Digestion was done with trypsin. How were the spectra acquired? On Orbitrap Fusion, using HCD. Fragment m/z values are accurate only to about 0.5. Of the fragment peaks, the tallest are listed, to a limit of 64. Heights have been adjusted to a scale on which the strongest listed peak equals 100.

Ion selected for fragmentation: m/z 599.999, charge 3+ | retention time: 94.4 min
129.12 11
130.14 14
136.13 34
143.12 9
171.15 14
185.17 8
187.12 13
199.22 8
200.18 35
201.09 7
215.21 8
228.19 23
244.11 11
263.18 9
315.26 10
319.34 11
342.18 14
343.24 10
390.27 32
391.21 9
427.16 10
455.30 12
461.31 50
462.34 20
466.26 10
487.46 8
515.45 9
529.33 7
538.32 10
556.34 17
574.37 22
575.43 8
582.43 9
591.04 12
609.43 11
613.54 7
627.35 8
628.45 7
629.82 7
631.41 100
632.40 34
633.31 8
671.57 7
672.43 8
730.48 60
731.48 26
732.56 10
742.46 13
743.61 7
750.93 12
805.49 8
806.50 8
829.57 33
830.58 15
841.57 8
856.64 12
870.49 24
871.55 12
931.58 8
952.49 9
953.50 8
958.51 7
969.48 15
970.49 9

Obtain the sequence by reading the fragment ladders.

The precursor's neutral mass is 1796.975 Da, given m/z 599.999 and charge 3+.

y ions read from the C-terminal end; the starting point is water plus a proton (19.018):
y? 319.34: +300.32 = possibly H + Y, or N + W
y? 390.27: +70.93 = A
y? 461.31: +71.04 = A
y? 574.37: +113.06 = L/I
y? 631.41: +57.04 = G
y? 730.48: +99.07 = V
y? 829.57: +99.09 = V
Subtracting the last y ion from MH+: 968.41 = a gap (residues unknown)

The b ladder begins at 1.007 (a proton) and is read from the N-terminus:
b2 228.19: +227.18 = possibly A + R, or K/Q + V, or L/I + N
b3 342.18: +113.99 = N
b4 455.30: +113.12 = L/I
b5 556.34: +101.04 = T
b6 627.35: +71.01 = A
b8 870.49: +243.14 = possibly D + K/Q, or E + N, or G + W, or R + S
b9 969.48: +98.99 = V

That gives (227.18 Da)NLTA(243.14 Da)VVVGLAA(300.32 Da); these steps do not settle the rest. Any L could be I.

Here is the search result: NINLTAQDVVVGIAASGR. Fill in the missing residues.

227.18 = NI (calculated 227.127)
243.14 = QD (calculated 243.086)
300.32 = SGR (calculated 300.155)
Calculated mass 1796.974 Da; observed 1796.975 Da.

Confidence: confident
Fragment matches: 631.41 = y7, 730.48 = y8, 461.31 = y5, 200.18 = a2, 632.40 = y7 M+1, 829.57 = y9, 390.27 = y4, 731.48 = y8 M+1, 870.49 = b8, 228.19 = b2, 574.37 = y6, 462.34 = y5 M+1, 556.34 = b5, 830.58 = y9 M+1, 969.48 = b9, 342.18 = b3, 455.30 = b4, 871.55 = b8 M+1, 319.34 = y3, 609.43 = b6-H2O, 538.32 = b5-H2O, 970.49 = b9 M+1, 391.21 = y4 M+1, 672.43 = y14^2, 575.43 = y6 M+1, 627.35 = b6, 215.21 = y2-NH3